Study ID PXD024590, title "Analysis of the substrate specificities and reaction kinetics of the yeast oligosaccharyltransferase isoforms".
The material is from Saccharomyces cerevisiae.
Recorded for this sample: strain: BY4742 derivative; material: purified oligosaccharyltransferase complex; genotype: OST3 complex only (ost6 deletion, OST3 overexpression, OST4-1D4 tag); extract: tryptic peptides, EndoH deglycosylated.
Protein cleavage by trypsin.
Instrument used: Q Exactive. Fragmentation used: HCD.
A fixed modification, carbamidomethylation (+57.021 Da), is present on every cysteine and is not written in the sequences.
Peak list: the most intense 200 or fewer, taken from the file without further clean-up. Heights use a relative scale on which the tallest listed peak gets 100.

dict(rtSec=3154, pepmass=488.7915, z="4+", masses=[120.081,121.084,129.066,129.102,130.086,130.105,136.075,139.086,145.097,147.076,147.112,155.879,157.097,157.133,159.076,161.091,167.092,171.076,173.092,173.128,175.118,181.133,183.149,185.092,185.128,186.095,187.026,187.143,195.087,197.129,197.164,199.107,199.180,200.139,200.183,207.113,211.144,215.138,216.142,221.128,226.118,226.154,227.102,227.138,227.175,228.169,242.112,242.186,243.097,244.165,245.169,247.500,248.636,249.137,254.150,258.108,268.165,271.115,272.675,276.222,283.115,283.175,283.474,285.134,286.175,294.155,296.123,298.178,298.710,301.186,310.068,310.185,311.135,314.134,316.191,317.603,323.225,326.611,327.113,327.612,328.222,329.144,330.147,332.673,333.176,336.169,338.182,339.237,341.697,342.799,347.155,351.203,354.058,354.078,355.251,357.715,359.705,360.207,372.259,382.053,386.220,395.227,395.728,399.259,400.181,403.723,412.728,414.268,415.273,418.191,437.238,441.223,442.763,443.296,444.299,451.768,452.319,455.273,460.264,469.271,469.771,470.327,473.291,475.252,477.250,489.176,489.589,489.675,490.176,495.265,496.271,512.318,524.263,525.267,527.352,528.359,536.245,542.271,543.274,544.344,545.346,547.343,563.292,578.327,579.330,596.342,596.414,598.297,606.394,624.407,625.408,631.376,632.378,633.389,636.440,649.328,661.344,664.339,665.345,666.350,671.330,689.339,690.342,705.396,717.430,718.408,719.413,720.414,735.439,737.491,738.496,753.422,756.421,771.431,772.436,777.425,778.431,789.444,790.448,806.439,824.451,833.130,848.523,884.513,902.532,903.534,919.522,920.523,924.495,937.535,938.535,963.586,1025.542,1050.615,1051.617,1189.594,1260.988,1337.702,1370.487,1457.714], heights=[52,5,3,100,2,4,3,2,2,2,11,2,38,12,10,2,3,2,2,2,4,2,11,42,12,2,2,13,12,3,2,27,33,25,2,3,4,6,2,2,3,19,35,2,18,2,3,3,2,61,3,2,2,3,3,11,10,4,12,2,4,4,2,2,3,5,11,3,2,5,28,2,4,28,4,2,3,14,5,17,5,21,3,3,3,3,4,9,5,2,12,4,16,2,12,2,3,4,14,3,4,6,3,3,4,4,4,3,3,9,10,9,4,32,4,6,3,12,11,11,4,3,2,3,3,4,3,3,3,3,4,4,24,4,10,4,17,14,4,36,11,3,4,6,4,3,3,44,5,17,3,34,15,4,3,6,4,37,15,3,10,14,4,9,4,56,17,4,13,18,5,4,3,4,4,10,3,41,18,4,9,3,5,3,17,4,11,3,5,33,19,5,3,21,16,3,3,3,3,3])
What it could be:
1. SPEPIKATLILASSTAKPK, probability 0.99
PTMs: none; Chemical formula: C88H154N22O27; Theoretical neutral mass: 1951.1354 Da; Precursor error: +0.8 ppm; Explained intensity: 49%; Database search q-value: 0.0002; Species: Saccharomyces cerevisiae; Observed mass: 1951.137 Da; Residues whose order the peaks leave open: S1-P2, P4-T8
Matched peaks: 129.102 = y1-H2O | 130.086 = y1-NH3 | 130.105 = y1-H2O isotope | 147.112 = y1 | 157.097 = a2 | 185.092 = b2 | 186.095 = b2 isotope | 226.154 = y2-H2O | 227.138 = y2-NH3 | 244.165 = y2 | 245.169 = y2 isotope | 268.165 = internal-ATL-H2O | 272.675 = y5++ | 283.175 = internal-KAT-H2O | 286.175 = internal-ATL | 296.123 = b3-H2O | 301.186 = internal-KAT | 314.134 = b3 | 316.191 = y6++ | 328.222 = internal-TLI | 339.237 = internal-PIK | 347.155 = internal-ASST | 359.705 = y7++ | 372.259 = y3 | 386.220 = y8-H2O++ | 395.227 = y8++ | 395.728 = y8++ isotope | 399.259 = internal-ATLI | 403.723 = b8-H2O++ | 412.728 = b8++ | 414.268 = internal-IKAT | 437.238 = internal-PEPI | 442.763 = y9-H2O++ | 443.296 = y4 | 444.299 = y4 isotope | 451.768 = y9++ | 460.264 = b9-H2O++ | 469.271 = b9++ | 469.771 = b9++ isotope | 544.344 = y5 | 545.346 = y5 isotope | 624.407 = internal-PIKATL | 625.408 = internal-PIKATL isotope | 631.376 = y6 | 632.378 = y6 isotope | 705.396 = b7-H2O | 718.408 = y7 | 719.413 = y7 isotope | 720.414 = y7 2nd isotope | 771.431 = y8-H2O | 789.444 = y8 | 790.448 = y8 isotope | 806.439 = b8-H2O | 824.451 = b8 | 902.532 = y9 | 903.534 = y9 isotope | 919.522 = b9-H2O | 920.523 = b9-H2O isotope | 937.535 = b9 | 938.535 = b9 isotope | 1050.615 = b10 | 1051.617 = b10 isotope